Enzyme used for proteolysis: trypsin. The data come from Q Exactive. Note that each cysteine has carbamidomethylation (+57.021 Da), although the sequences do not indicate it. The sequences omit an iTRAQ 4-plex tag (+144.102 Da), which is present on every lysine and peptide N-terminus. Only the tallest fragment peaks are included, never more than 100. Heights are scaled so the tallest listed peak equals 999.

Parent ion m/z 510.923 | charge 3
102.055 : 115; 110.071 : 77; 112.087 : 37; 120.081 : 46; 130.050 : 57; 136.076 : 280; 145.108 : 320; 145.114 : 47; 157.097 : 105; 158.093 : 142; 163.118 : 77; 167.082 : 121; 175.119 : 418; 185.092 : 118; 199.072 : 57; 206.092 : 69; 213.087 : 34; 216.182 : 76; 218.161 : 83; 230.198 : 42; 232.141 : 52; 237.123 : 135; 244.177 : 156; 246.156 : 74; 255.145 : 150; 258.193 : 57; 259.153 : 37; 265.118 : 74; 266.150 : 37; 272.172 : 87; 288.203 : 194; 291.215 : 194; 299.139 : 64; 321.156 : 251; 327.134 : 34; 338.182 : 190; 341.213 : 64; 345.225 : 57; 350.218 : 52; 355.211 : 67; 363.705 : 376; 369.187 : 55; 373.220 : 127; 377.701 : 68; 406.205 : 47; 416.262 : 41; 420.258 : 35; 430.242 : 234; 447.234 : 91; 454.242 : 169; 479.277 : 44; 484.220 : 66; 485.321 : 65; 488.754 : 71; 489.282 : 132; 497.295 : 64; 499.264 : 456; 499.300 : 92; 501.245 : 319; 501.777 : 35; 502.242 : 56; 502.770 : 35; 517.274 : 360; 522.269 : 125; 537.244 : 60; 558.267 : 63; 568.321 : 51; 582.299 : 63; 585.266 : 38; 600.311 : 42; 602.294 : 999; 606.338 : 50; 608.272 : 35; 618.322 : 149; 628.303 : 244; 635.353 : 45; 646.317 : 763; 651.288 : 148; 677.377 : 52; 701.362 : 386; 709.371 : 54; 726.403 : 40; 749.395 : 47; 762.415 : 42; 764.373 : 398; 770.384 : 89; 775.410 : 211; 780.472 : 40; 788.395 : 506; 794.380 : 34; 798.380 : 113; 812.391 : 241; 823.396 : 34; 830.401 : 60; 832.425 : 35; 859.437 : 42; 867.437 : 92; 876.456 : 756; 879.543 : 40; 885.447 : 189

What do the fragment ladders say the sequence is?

The precursor m/z of 510.923 at charge 3+ translates to a neutral mass of 1529.747 Da.

Reading from the C-terminal end, the y series starts at water plus a proton (19.018):
y1 175.119: +156.101 = R
y2 338.182: +163.063 = Y
y3 501.245: +163.063 = Y
y4 602.294: +101.049 = T
y5 701.362: +99.068 = V
y6 788.395: +87.033 = S
y7 885.447: +97.052 = P
Going from the last y ion to the whole peptide (MH+): 645.31 = a stretch of undetermined residues

The b series is read from the N-terminus and starts from a proton (1.007):
b1 244.177: +243.170 = V with the terminal +144.10
b2 373.220: +129.043 = E
b3 430.242: +57.022 = G
b4 517.274: +87.032 = S
b5 646.317: +129.043 = E
b7 830.401: +184.084 = possibly P + S

The matched peptide reads VEGSEPSVTYYR and has a calculated mass of 1529.748 Da.

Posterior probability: 0.99
Annotation: 102.055 is immonium E | 112.087 is immonium R-NH3 | 136.076 is immonium Y | 145.108 is tag ion | 157.097 is internal PS-CO | 158.093 is y1-NH3 | 167.082 is internal PS-H2O | 175.119 is y1 | 185.092 is internal PS | 216.182 is a1 | 237.123 is internal TY-CO | 244.177 is b1 | 265.118 is internal TY | 299.139 is internal YY-CO | 321.156 is y2-NH3 | 327.134 is internal YY | 338.182 is y2 | 345.225 is a2 | 355.211 is b2-H2O | 373.220 is b2 | 430.242 is b3 | 484.220 is y3-NH3 | 489.282 is a4 | 499.264 is b4-H2O | 501.245 is y3 | 517.274 is b4 | 585.266 is y4-NH3 | 602.294 is y4 | 618.322 is a5 | 628.303 is b5-H2O | 646.317 is b5 | 701.362 is y5 | 770.384 is y6-H2O | 788.395 is y6 | 812.391 is b7-H2O | 830.401 is b7 | 867.437 is y7-H2O | 885.447 is y7